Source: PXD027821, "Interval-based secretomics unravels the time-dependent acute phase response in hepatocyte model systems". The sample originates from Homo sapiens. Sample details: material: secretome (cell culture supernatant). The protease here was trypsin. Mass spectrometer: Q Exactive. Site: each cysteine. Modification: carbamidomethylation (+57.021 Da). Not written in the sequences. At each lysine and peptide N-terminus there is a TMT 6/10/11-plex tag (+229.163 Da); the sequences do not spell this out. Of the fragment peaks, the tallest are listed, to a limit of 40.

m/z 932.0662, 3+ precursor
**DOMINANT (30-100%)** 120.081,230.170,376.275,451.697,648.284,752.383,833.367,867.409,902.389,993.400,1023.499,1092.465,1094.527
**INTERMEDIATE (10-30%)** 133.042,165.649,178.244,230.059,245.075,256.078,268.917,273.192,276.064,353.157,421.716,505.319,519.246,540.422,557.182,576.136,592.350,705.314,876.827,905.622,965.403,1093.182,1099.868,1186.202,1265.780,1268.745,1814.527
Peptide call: CEEGQCVCDEGFAGVDCSEK (very strong)
Molecular formula: C106[13C]8H178N28[15N]2O43S4; Precursor error: +0.4 ppm; Share of listed intensity explained: 65%; Bonds covered: 13 of 19; Species: Homo sapiens; Observed mass: 2793.177 Da; Order not fixed by the main ion series: C1-E2, C8-F12, G14-V15
Marked peaks:
120.081  Imm-F
133.042  Imm-C(cam)
230.170  whole tag
245.075  int(DE)
276.064  int(CD)
376.275  y1
505.319  y2
519.246  b2
592.350  y3
648.284  b3
705.314  b4
752.383  y4
833.367  b5
867.409  y5
965.403  a6
993.400  b6
1023.499  y7
1092.465  b7
1094.527  y8